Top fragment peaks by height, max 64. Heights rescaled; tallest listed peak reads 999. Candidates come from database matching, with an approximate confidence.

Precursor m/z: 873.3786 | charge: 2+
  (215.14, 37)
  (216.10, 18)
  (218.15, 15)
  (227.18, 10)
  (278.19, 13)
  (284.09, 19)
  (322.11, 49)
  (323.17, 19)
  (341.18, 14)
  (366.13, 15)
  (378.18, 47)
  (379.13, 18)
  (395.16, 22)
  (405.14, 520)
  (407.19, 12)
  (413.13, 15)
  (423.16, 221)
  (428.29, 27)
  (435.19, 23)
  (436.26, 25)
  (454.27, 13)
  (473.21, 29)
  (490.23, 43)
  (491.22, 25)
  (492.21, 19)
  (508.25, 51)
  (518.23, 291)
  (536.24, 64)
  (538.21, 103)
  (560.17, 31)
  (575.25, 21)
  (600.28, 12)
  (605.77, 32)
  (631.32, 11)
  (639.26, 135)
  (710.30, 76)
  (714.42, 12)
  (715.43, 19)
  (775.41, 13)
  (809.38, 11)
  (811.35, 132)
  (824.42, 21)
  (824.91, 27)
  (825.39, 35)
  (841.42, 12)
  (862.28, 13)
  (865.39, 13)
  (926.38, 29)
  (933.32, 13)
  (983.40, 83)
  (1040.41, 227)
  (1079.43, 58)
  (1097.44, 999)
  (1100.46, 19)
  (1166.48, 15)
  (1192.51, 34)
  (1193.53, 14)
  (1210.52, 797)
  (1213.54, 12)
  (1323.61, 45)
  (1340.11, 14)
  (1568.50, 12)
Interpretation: GC(+47.98)ITIIGGGDTATC(+57.02)C(+57.02)AK, probability 85%; none of these, probability 15%
Modifications: trioxidation on C2, carbamidomethylation on C14 and carbamidomethylation on C15
Chemical formula: C67H116N20O28S3
Error: -0.2 ppm
Matched intensity: 86%
Bonds covered: 13 of 16
From protein: Phosphoglycerate kinase 1 (PGK1, P00558)
Taxon: Homo sapiens
Precursor neutral mass: 1744.743 Da
Order not fixed by the main ion series: G1-I3, A16-K17
Peaks accounted for:
* 218.15 = y2
* 378.18 = y3
* 538.21 = y4
* 639.26 = y5
* 710.30 = y6
* 811.35 = y7
* 926.38 = y8
* 983.40 = y9
* 1040.41 = y10
* 1097.44 = y11
* 1210.52 = y12
* 605.77 = y12 2+
* 1323.61 = y13
* 322.11 = b3
* 423.16 = b4
* 536.24 = b5
* 1079.43 = y11-H2O
* 1192.51 = y12-H2O
* 405.14 = b4-H2O
* 518.23 = b5-H2O
* 631.32 = b6-H2O
* 395.16 = a4
* 508.25 = a5
* 215.14 = internal IT
* 227.18 = internal II
* 366.13 = internal C(+47.98)IT

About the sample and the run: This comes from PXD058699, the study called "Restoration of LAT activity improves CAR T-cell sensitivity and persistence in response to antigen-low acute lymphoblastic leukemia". Derived from Homo sapiens. Peptides were produced with trypsin as the protease. The data come from Q Exactive HF-X. Note that fragments of known charge are reported as if singly charged.